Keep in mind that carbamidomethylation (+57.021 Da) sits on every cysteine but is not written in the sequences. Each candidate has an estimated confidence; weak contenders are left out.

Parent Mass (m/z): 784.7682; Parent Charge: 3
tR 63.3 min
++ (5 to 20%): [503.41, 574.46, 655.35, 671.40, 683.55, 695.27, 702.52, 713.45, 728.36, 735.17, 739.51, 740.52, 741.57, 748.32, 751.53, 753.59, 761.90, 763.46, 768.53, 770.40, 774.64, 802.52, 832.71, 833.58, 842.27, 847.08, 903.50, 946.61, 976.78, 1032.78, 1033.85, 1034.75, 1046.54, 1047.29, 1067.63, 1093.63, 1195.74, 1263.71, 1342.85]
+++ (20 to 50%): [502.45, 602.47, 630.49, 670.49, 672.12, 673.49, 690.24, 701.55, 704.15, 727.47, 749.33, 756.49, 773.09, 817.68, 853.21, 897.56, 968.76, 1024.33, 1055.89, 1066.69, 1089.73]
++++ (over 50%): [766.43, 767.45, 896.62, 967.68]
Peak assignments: 502.45: y4 | 630.49: y5 +Q | 701.55: y6 +A | 802.52: y7 +T | 903.50: y8 +T | 1032.78: y9 +E | 704.15: y13 2+ | 842.27: y15 2+ +YI | 1055.89: y19 2+ | 670.49: b6 | 833.58: b7 +Y | 946.61: b8 +I | 1093.63: b9 +F | 1263.71: b11 +GI | 976.78: b18 2+ | 683.55: y6-H2O | 817.68: b15-H2O 2+ | 853.21: b16-H2O 2+ | 967.68: b18-H2O 2+ | 1024.33: b19-H2O 2+ | 1089.73: y10 or b20 2+ | 702.52: y6 isotope
Leading candidate: IEVSLQYIFGIGETTAQTILR
How sure: 99%
Formula: C107H174N26O33
Calculated mass: 2351.2737 Da
Precursor mass error: +3.9 ppm
Explained intensity: 34%
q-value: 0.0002
Protein match: Uncharacterized protein (CHLRE_12g493950v5, A8JDP6)
Residues: 56-76
Organism: Chlamydomonas reinhardtii
Neutral mass: 2351.283 Da

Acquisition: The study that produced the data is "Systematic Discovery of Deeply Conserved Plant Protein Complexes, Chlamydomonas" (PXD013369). The sample originates from Chlamydomonas reinhardtii. Sample details: run type: fraction series; material: whole cells; fraction: 50. The digesting enzyme was trypsin. The fragmentation method was CID. The fragment scans are low resolution (about ±0.5 m/z).